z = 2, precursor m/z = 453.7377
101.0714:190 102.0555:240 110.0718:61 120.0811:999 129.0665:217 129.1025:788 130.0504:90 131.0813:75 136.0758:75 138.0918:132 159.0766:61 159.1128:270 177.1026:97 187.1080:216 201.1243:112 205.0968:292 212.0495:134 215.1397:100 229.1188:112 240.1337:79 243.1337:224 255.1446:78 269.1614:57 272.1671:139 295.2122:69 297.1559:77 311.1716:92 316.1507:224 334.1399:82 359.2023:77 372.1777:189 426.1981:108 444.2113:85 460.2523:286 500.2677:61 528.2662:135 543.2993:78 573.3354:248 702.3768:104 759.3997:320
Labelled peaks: 359.20 -> y3 | 460.25 -> y4 | 573.34 -> y5 | 702.38 -> y6 | 759.40 -> y7 | 205.10 -> b2 | 334.14 -> b3 | 255.14 -> y2-NH3 | 177.10 -> a2 | 102.06 -> imm E | 120.08 -> imm F
Interpretation: FGELTSPR (prob. 99%)
Matched intensity: 40%
Backbone bonds with an ion: 5 of 7
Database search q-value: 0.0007
Source protein: Phosphoribosylformylglycinamidine synthase subunit PurL (purL, P12042)
Protein positions: 139-146
Residues whose order the peaks leave open: S6-R8

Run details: Sample species: Bacillus subtilis subsp. subtilis str. 168. Conditions of this sample: strain: 168. The protein sample was treated with trypsin for digestion. Note that the instrument was Q Exactive.